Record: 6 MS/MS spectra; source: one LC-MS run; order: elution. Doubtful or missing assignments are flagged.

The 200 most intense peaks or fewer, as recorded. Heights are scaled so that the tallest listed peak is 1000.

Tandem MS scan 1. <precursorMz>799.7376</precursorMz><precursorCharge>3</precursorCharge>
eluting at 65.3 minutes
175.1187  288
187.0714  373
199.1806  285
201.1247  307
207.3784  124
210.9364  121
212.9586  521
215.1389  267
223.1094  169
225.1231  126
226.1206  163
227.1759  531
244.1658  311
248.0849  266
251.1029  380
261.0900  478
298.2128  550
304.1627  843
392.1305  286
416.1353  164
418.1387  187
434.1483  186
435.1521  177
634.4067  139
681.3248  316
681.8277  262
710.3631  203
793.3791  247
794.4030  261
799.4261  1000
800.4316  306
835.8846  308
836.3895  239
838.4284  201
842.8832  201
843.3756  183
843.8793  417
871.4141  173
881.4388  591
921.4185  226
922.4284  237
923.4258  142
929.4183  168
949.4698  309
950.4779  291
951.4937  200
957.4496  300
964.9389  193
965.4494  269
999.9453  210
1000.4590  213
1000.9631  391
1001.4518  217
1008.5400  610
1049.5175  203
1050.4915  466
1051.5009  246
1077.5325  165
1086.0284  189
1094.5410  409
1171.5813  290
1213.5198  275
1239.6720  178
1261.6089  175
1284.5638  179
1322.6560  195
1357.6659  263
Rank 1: no reliable match

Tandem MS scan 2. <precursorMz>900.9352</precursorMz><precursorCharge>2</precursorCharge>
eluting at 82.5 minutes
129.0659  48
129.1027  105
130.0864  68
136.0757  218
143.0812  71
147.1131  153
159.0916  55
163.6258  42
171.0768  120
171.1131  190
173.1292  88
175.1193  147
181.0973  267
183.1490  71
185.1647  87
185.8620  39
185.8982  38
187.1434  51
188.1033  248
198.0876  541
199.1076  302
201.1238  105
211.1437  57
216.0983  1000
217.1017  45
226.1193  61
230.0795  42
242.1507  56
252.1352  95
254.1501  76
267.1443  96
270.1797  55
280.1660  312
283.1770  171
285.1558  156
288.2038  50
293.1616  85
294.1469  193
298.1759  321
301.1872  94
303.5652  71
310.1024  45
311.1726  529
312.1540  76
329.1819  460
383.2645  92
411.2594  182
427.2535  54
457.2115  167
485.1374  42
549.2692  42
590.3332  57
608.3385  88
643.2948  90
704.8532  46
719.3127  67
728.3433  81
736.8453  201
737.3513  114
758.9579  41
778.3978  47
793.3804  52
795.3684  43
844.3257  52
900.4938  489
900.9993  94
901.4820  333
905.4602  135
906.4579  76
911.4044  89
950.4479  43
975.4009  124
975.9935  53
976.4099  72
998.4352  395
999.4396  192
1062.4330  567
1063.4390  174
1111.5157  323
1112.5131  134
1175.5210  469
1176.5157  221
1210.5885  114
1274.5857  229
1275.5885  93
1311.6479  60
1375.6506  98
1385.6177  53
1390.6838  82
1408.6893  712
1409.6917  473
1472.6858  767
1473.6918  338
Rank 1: NTLPTVISNW(diox)WYM(ox)K (prob. 80%) or NTLPTVISNWW(diox)YM(ox)K (prob. 5%)
The fragments leave the site open.
Organism: Bos taurus
Annotation for the leading candidate:
* 147.1131 = y1
* 294.1469 = y2
* 457.2115 = y3
* 643.2948 = y4
* 975.4009 = y6
* 1062.4330 = y7
* 1175.5210 = y8
* 1274.5857 = y9
* 1375.6506 = y10
* 1472.6858 = y11
* 736.8453 = y11²⁺
* 793.3804 = y12²⁺
* 216.0983 = b2
* 329.1819 = b3
* 129.1027 = y1-H2O
* 130.0864 = y1-NH3
* 844.3257 = y5-NH3
* 911.4044 = y6-CH4SO
* 998.4352 = y7-CH4SO
* 1111.5157 = y8-CH4SO
* 1210.5885 = y9-CH4SO
* 1408.6893 = y11-CH4SO
* 728.3433 = y11-NH3²⁺
* 198.0876 = b2-H2O
* 311.1726 = b3-H2O
* 312.1540 = b3-NH3
* 608.3385 = b6-H2O
* 188.1033 = a2
* 301.1872 = a3
* 171.1131 = internal PT-CO
* 173.1292 = internal TV-CO
* 181.0973 = internal PT-H2O
* 183.1490 = internal LP-CO
* 199.1076 = internal PT
* 201.1238 = internal TV
* 211.1437 = internal LP
* 280.1660 = internal PTV-H2O
* 298.1759 = internal PTV
* 411.2594 = internal LPTV
* 136.0757 = Y immonium
* 159.0916 = W immonium
* 217.1017 = b2+i
* 737.3513 = y11²⁺+i
* 976.4099 = y6+i
* 999.4396 = y7-CH4SO+i
* 1063.4390 = y7+i
* 1112.5131 = y8-CH4SO+i
* 1176.5157 = y8+i
* 1275.5885 = y9+i
* 1409.6917 = y11-CH4SO+i
* 1473.6918 = y11+i

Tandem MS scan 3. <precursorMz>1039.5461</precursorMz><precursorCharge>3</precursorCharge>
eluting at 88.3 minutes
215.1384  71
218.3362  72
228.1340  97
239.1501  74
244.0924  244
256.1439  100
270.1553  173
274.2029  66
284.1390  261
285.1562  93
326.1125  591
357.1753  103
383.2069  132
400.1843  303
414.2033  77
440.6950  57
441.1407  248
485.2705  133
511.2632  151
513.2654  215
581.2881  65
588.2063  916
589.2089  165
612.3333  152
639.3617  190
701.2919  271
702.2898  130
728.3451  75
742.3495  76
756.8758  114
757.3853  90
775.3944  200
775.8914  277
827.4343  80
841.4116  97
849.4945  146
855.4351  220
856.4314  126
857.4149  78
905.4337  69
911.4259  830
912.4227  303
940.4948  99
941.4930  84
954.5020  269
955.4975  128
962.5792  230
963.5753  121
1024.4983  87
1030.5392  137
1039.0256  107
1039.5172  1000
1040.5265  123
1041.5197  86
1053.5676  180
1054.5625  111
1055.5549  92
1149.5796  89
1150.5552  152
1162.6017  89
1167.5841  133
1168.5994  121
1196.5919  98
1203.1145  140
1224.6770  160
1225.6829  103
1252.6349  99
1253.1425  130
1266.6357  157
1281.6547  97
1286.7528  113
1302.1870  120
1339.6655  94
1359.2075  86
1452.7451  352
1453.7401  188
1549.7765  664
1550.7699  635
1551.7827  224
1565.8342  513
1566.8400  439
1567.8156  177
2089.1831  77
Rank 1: no peptide assigned

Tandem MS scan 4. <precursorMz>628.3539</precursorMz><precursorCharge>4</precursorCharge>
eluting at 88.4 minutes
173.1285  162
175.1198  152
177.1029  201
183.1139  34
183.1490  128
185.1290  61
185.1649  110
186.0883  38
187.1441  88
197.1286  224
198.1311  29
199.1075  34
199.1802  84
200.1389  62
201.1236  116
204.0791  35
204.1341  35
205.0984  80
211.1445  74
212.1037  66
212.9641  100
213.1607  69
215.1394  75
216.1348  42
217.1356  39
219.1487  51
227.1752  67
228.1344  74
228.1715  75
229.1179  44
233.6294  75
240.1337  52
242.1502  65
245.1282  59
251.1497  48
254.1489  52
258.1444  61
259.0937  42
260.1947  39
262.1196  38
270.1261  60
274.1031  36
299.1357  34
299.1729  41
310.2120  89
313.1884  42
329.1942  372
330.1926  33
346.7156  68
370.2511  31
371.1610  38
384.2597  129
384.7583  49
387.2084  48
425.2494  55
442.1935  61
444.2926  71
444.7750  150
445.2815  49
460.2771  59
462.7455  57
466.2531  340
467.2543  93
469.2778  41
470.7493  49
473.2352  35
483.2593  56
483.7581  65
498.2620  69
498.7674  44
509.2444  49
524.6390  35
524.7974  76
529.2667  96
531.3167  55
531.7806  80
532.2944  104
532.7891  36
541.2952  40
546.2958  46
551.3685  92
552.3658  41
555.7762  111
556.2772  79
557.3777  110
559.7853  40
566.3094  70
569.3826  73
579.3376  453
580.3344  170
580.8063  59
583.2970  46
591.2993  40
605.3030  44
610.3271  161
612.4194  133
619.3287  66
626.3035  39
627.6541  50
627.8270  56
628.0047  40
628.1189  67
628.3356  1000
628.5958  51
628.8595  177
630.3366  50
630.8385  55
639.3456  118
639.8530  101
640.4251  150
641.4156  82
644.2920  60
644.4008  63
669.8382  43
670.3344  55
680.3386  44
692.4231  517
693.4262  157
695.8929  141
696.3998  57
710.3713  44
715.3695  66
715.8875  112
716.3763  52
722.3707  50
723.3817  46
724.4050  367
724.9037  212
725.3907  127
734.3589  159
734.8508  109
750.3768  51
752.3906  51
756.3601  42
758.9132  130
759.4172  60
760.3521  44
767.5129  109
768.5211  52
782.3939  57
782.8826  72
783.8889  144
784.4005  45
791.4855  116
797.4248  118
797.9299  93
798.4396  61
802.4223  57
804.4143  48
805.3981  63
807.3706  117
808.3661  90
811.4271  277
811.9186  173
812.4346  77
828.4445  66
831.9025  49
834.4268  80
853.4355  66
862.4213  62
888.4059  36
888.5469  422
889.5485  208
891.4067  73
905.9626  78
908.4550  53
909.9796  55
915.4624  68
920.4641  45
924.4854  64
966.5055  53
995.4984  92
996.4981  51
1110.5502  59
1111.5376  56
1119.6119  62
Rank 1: KVLQATAHAQTQLGC(pam)PVIIHPGR selected as M+1 (prob. 99%)
Chemical formula: C110H185N35O30S | Bond coverage: 13 of 22 | Organism: Bos taurus | Residues the ladder does not order: K1-V2, L3-H8, A9-Q10, T11-Q12, P21-G22
Annotation:
* 175.1198 = y1
* 329.1942 = y3
* 466.2531 = y4
* 233.6294 = y4²⁺
* 579.3376 = y5
* 692.4231 = y6
* 346.7156 = y6²⁺
* 791.4855 = y7
* 888.5469 = y8
* 444.7750 = y8²⁺
* 1119.6119 = y10
* 228.1715 = b2
* 425.2494 = b8²⁺
* 524.7974 = b10²⁺
* 639.3456 = b12²⁺
* 695.8929 = b13²⁺
* 724.4050 = b14²⁺
* 811.4271 = b15²⁺
* 541.2952 = b15³⁺
* 211.1445 = b2-NH3
* 566.3094 = b11-H2O²⁺
* 630.3366 = b12-H2O²⁺
* 630.8385 = b12-NH3²⁺
* 715.8875 = b14-NH3²⁺
* 802.4223 = b15-H2O²⁺
* 299.1729 = internal QLG
* 310.2120 = internal PVI
* 313.1884 = internal LQA
* 467.2543 = y4+i
* 639.8530 = b12²⁺+i
* 693.4262 = y6+i
* 696.3998 = b13²⁺+i
* 724.9037 = b14²⁺+i
* 889.5485 = y8+i

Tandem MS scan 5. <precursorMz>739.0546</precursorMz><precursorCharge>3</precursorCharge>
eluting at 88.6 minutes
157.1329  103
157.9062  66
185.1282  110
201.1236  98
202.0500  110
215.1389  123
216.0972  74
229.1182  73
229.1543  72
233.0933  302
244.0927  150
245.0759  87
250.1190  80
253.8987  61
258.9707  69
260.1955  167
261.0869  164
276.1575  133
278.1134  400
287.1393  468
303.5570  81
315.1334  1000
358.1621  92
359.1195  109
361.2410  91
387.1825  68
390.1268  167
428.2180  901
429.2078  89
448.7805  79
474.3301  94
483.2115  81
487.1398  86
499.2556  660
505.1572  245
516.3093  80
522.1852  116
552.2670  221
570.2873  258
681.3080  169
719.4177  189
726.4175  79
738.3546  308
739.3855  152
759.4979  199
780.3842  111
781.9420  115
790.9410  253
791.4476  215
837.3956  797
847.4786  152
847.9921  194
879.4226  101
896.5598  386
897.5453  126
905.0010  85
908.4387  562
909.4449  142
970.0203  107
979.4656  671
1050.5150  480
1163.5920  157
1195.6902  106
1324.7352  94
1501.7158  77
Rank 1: YNEDLE(me)LEDAIHTAILTLK (prob. 85%) or other (prob. 15%)
Chemical formula: C99H159N23O34 | Precursor error: -0.0 ppm | Bond coverage: 12 of 18 | Residues the ladder does not order: Y1-N2, D9-I11, T13-I15, L18-K19
Annotation:
* 260.1955 = y2
* 361.2410 = y3
* 474.3301 = y4
* 759.4979 = y7
* 896.5598 = y8
* 448.7805 = y8²⁺
* 1195.6902 = y11
* 1324.7352 = y12
* 719.4177 = y13²⁺
* 790.9410 = y14²⁺
* 847.4786 = y15²⁺
* 905.0010 = y16²⁺
* 278.1134 = b2
* 522.1852 = b4
* 229.1543 = y4-NH3²⁺
* 781.9420 = y14-H2O²⁺
* 261.0869 = b2-NH3
* 390.1268 = b3-NH3
* 505.1572 = b4-NH3
* 250.1190 = a2
* 358.1621 = internal EDL
* 359.1195 = internal NED
* 791.4476 = y14²⁺+i

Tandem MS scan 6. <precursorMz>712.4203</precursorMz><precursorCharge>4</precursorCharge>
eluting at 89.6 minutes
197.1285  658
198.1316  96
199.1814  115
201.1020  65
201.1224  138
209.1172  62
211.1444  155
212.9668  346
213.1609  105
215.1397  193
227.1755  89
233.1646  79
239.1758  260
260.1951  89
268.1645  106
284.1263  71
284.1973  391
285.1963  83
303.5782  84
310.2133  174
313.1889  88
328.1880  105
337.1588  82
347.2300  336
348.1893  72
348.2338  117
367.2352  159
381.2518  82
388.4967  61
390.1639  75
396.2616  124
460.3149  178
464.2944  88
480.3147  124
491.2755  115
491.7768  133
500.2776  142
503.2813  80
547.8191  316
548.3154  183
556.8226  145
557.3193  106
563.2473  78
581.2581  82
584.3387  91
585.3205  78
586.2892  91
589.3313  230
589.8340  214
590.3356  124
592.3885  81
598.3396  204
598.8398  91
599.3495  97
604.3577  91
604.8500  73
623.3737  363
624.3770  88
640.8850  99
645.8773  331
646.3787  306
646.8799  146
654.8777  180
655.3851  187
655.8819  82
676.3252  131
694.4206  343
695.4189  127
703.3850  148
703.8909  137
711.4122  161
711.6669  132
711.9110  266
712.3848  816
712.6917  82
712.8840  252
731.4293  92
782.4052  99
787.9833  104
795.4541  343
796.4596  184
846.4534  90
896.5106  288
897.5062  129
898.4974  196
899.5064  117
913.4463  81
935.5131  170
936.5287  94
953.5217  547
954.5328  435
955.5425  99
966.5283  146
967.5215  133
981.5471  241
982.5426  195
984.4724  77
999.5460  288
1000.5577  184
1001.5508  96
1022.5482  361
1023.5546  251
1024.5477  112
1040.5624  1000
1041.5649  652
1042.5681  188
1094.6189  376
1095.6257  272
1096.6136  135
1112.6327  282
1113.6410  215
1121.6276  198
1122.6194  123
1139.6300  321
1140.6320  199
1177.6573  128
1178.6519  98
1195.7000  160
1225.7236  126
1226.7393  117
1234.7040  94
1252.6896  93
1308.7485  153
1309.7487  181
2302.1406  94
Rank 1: VAIPVPGLKPEYLTLLVSGTTAYISLK selected as M+3 (prob. 99%)
Chemical formula: C135H223N29O37 | Bond coverage: 14 of 26 | Organism: Bos taurus | Residues the ladder does not order: V1-I3, P6-P10, E11-L16, L26-K27
Annotation:
* 260.1951 = y2
* 347.2300 = y3
* 460.3149 = y4
* 623.3737 = y5
* 694.4206 = y6
* 795.4541 = y7
* 896.5106 = y8
* 953.5217 = y9
* 1040.5624 = y10
* 1139.6300 = y11
* 936.5287 = y17²⁺
* 284.1973 = b3
* 381.2518 = b4
* 480.3147 = b5
* 935.5131 = y9-H2O
* 1022.5482 = y10-H2O
* 1121.6276 = y11-H2O
* 1234.7040 = y12-H2O
* 1096.6136 = y20-H2O²⁺
* 731.4293 = b14-NH3²⁺
* 711.6669 = precursor⁴⁺
* 268.1645 = internal PGL
* 310.2133 = internal IPV
* 348.1893 = internal AYI
* 367.2352 = internal VPGL
* 390.1639 = internal PEY
* 396.2616 = internal PGLK
* 348.2338 = y3+i
* 624.3770 = y5+i
* 695.4189 = y6+i
* 796.4596 = y7+i
* 897.5062 = y8+i
* 954.5328 = y9+i
* 955.5425 = y9+2i
* 1023.5546 = y10-H2O+i
* 1041.5649 = y10+i
* 1042.5681 = y10+2i
* 1140.6320 = y11+i

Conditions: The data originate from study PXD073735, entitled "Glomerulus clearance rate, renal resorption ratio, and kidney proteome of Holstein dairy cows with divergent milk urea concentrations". This sample is of Bos taurus origin. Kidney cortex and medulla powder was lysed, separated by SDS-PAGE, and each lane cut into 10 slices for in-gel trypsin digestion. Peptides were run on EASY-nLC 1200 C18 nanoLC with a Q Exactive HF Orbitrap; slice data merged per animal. Recorded for this sample: strain: German Holstein; material: kidney cortex and medulla; medium: total mixed ration, 15% crude protein. Protease for the digest: trypsin. MS/MS acquired on Q Exactive HF.